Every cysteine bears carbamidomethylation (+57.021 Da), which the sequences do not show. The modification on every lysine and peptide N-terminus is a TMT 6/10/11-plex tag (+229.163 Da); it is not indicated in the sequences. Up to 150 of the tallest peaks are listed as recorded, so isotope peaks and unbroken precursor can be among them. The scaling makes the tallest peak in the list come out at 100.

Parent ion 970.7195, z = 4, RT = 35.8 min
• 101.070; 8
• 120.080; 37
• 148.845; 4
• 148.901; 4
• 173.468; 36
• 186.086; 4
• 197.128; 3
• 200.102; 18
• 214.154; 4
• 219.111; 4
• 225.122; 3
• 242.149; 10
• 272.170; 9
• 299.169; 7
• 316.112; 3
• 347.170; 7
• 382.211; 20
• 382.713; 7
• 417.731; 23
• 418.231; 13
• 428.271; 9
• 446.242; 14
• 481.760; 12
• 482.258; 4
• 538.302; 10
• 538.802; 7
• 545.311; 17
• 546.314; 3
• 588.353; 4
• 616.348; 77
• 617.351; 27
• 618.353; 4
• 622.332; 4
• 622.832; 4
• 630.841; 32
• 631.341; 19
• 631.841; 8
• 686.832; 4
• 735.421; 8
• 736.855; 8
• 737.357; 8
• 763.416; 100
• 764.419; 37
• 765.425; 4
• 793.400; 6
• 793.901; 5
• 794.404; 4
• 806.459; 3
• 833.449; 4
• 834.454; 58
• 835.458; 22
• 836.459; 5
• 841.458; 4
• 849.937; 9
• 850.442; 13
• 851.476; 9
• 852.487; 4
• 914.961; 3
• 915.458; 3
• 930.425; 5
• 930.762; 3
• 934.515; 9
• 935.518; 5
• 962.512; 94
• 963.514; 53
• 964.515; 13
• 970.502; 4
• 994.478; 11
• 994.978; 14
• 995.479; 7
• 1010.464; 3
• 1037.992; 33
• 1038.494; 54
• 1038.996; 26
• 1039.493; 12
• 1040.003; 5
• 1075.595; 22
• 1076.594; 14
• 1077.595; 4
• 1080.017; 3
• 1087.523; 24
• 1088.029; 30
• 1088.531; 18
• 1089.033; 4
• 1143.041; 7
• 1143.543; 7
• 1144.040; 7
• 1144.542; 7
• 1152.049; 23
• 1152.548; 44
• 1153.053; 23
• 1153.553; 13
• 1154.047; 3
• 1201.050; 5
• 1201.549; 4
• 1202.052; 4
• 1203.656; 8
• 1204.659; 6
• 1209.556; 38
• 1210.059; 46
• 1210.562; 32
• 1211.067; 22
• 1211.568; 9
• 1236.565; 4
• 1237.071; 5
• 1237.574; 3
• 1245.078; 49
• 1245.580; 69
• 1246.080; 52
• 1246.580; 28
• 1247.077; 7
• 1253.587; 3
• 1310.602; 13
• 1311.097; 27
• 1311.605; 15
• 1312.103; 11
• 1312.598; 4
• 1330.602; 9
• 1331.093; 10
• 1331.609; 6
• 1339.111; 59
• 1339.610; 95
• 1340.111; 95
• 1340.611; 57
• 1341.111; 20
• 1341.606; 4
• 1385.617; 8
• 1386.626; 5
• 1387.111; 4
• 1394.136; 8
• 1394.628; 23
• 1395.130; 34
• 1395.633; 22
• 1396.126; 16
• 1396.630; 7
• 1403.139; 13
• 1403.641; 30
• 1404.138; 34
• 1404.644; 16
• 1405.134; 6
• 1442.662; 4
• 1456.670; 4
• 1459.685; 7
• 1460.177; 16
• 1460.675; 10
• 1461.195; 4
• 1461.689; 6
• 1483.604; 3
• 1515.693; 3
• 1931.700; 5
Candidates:
1. TDVAFAQLQGMADEVSCELLTTGNEEANVERPR	confident
Molecular formula: C159[13C]4H264N45[15N]O59S2 | Calculated monoisotopic mass: 3878.8618 Da | Explained intensity: 85% | Backbone bonds with an ion: 21 of 32 | Protein: Proline dehydrogenase (CTHT_0074640, G0SI62) | Protein positions: 301-333 | Taxon: Chaetomium thermophilum | Measured neutral mass: 3878.849 Da | Residues whose order the peaks leave open: T1-D2, C17-E18, T21-E26, A27-E30, P32-R33
Marked peaks: 763.416 = b5; 1340.111 = y24++ 2nd isotope; 1339.610 = y24++ isotope; 962.512 = b7; 616.348 = b4; 1245.580 = y22++ isotope; 1339.111 = y24++; 834.454 = b6; 1340.611 = y24++ 3rd isotope; 1038.494 = y18++ isotope; 963.514 = b7 isotope; 1246.080 = y22++ 2nd isotope; 1245.078 = y22++; 1210.059 = y21++ isotope; 1152.548 = y20++ isotope; 1209.556 = y21++; 764.419 = b5 isotope; 120.080 = imm. F; 1404.138 = y25++ 2nd isotope; 1395.130 = y25-NH3++ isotope; 1037.992 = y18++; 1210.562 = y21++ 2nd isotope; 1088.029 = y19++ isotope; 1403.641 = y25++ isotope; 1246.580 = y22++ 3rd isotope; 1311.097 = y23++ isotope; 617.351 = b4 isotope; 1038.996 = y18++ 2nd isotope; 1087.523 = y19++; 1152.049 = y20++; 1153.053 = y20++ 2nd isotope; 1394.628 = y25-NH3++; 1075.595 = b8; 835.458 = b6 isotope; 1211.067 = y21++ 3rd isotope; 1395.633 = y25-NH3++ 2nd isotope; 200.102 = int. AQ; 1088.531 = y19++ 2nd isotope; 545.311 = b3; 1404.644 = y25++ 3rd isotope; 1396.126 = y25-NH3++ 3rd isotope; 1460.177 = y26++ isotope; 1311.605 = y23++ 2nd isotope; 446.242 = b2; 1076.594 = b8 isotope; 994.978 = y17++ isotope; 1310.602 = y23++; 964.515 = b7 2nd isotope; 1153.553 = y20++ 3rd isotope; 850.442 = y15++ isotope; 1403.139 = y25++; 1039.493 = y18++ 3rd isotope; 1312.103 = y23++ 3rd isotope; 994.478 = y17++; 1331.093 = y24-NH3++ isotope; 1460.675 = y26++ 2nd isotope; 242.149 = int. QL; 1330.602 = y24-NH3++; 428.271 = y3; 934.515 = a7; 272.170 = y2; 849.937 = y15++; 101.070 = imm. Q; 1394.136 = y25-H2O++; 735.421 = a5; 736.855 = y13++; 1203.656 = b9; 737.357 = y13++ isotope; 1459.685 = y26++; 299.169 = int. LQG; 347.170 = int. FAQ; 1143.041 = y20-H2O++; 1144.040 = y20-H2O++ 2nd isotope; 1144.542 = y20-H2O++ 3rd isotope; 995.479 = y17++ 2nd isotope; 1143.543 = y20-H2O++ isotope; 793.400 = y14++; 1204.659 = b9 isotope; 793.901 = y14++ isotope; 1237.071 = y22-NH3++ isotope; 836.459 = b6 2nd isotope; 1201.050 = y21-NH3++; 935.518 = a7 isotope; 841.458 = y7; 186.086 = int. QG; 618.353 = b4 2nd isotope; 219.111 = int. AF; 1236.565 = y22-NH3++; 1201.549 = y21-NH3++ isotope; 1202.052 = y21-NH3++ 2nd isotope; 1089.033 = y19++ 3rd isotope; 588.353 = a4; 214.154 = int. QL-CO; 794.404 = y14++ 2nd isotope; 1077.595 = b8 2nd isotope; 765.425 = b5 2nd isotope; 546.314 = b3 isotope; 806.459 = a6; 1237.574 = y22-NH3++ 2nd isotope; 316.112 = int. ADE; 1253.587 = y11-NH3

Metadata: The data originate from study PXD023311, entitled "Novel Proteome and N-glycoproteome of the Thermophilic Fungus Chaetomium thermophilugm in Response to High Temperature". Species: Thermochaetoides thermophila. Experimental condition: strain: CGMCC 3.17990; material: mycelium; medium: CCM medium; time: 3 days growth; temperature: 30, 50 and 55 °C mixed in one TMT set; fraction: 13. The enzyme used for digestion was trypsin. Acquired on Q Exactive Plus with HCD.